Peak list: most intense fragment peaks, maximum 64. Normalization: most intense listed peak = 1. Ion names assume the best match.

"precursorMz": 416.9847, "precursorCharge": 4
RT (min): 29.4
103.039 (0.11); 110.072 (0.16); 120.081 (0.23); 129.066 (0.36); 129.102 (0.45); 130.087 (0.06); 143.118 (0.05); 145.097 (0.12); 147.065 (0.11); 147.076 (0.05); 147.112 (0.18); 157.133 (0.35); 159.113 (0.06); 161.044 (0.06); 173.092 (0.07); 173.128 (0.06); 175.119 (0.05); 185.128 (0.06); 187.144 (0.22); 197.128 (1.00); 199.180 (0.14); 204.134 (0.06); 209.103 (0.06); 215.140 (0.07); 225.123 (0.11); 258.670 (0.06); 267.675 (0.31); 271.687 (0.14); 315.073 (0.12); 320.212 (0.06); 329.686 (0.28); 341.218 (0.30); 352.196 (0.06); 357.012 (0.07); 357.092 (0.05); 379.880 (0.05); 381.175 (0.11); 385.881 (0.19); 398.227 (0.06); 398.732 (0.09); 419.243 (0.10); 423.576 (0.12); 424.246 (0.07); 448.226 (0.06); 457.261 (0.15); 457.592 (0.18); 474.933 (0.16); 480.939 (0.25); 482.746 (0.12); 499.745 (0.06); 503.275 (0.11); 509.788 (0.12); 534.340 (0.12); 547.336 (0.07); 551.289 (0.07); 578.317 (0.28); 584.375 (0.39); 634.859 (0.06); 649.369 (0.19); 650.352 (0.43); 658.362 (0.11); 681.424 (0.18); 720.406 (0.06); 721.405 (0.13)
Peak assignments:
  147.112 y1 +K
  534.340 y4 +MKK
  267.675 y4²⁺
  649.369 y5 +D
  720.406 y6 +A
  509.788 y9²⁺ +AQV
  578.317 y10²⁺ +H
  385.881 y10³⁺
  634.859 y11²⁺ +L
  423.576 y11³⁺
  457.261 y12³⁺ +T
  480.939 y13³⁺ +A
  225.123 b2 +[-17.0265]-QI
  129.102 y1-H2O
  130.087 y1-NH3
  352.196 y6-NH3²⁺
  197.128 a2
  110.072 Imm-H
  457.592 y12³⁺ 13C
Assignment: [-17.0265]-QIATLHAQVADMKKK (0.99)
Formula: C73H125N21O21S
Calculated mass: 1663.9080 Da
Backbone bonds with an ion: 9 of 14
From protein: Myosin-9 (MYH9, P35579)
Residues the ladder does not order: Q1-I2, A7-V9, M12-K14

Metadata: The sample under study is from Homo sapiens. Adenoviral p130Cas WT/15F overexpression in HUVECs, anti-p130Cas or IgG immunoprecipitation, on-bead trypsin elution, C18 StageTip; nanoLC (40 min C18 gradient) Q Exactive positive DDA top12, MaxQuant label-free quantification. Recorded for this sample: strain: HUVEC; material: endothelial cell lysate immunoprecipitate; genotype: p130Cas 15F mutant overexpression; treatment: VEGF; time: 30 min; extract: p130Cas IP; method: nanoLC-MS/MS Q Exactive, label-free DDA. Protein digestion was performed with trypsin. Method used for fragmentation: HCD.